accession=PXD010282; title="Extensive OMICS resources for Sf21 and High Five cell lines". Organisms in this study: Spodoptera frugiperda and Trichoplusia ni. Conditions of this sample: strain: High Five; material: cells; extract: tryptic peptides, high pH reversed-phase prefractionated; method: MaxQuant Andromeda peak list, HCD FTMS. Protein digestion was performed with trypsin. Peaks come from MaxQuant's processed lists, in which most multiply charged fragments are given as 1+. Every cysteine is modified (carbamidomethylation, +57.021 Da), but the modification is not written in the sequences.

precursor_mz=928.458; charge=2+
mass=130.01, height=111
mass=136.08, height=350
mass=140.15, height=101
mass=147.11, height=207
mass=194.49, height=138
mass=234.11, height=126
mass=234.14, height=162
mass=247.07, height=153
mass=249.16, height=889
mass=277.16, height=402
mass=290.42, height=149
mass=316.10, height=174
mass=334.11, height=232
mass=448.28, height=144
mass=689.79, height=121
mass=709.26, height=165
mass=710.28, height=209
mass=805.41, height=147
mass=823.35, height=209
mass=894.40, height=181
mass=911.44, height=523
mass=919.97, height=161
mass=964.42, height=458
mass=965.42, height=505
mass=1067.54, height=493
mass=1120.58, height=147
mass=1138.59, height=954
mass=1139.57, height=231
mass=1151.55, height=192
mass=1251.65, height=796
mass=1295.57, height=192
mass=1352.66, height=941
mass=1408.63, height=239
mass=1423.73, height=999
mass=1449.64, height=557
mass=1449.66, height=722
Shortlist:
* MDSVATLAGVPNTELTSK plus a sodium ion in place of a proton (+21.982 Da), site not determined (prob. 0.90)
Protein match: Probable elongation factor 1-delta isoform X1 (LOC113496314, A0A7E5VSF0) | Position in protein: 59-76 | Taxon: Trichoplusia ni | Measured neutral mass: 1854.901 Da
Peak assignments: 1423.73 y14, 1138.59 y11, 1251.65 y12, 911.44 y8, 1067.54 y10, 1408.63 b14, 334.11 b3, 147.11 y1, 316.10 b3-H2O, 234.14 y2, 247.07 b2, 805.41 y16(2+), 448.28 y4